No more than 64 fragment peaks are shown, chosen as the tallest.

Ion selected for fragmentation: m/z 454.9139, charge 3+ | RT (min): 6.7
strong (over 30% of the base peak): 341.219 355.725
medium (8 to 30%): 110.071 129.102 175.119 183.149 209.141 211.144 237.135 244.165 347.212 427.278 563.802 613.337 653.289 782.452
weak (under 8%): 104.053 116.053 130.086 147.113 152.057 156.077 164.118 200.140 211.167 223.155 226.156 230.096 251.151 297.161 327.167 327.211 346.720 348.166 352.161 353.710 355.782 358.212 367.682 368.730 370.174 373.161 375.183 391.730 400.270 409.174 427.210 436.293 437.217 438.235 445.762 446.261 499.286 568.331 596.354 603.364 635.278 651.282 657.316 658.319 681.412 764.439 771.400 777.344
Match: HVEATDPGRKPR 99%
Molecular formula: C57H95N21O18
Share of listed intensity explained: 48%
Backbone bonds with an ion: 7 of 11
Protein: Phosphoglucomutase/phosphomannomutase alpha/beta/alpha domain I (Amuc_0155, B2ULV5)
Location: 127-138
Measured neutral mass: 1361.720 Da
Marked peaks:
175.119  y1
400.270  y3
355.725  y6^2+
499.286  y9^2+
563.802  y10^2+
613.337  y11^2+
237.135  b2
437.217  b4
653.289  b6
347.212  y6-NH3^2+
348.166  b3-H2O
635.278  b6-H2O
209.141  a2
226.156  internal KP
110.071  H immonium

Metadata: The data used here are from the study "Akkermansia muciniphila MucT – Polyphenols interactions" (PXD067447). Organism: Akkermansia muciniphila ATCC BAA-835. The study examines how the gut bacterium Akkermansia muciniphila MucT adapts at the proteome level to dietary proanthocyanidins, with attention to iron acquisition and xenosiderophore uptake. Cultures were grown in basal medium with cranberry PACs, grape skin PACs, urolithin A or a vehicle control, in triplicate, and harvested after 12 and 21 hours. Conditions of this sample: strain: MucT (ATCC BAA-835); material: cells; medium: basal medium; treatment: vehicle control; time: 21 h. Digestion protease: trypsin. Fragmentation by HCD; spectra measured on Orbitrap Exploris 480.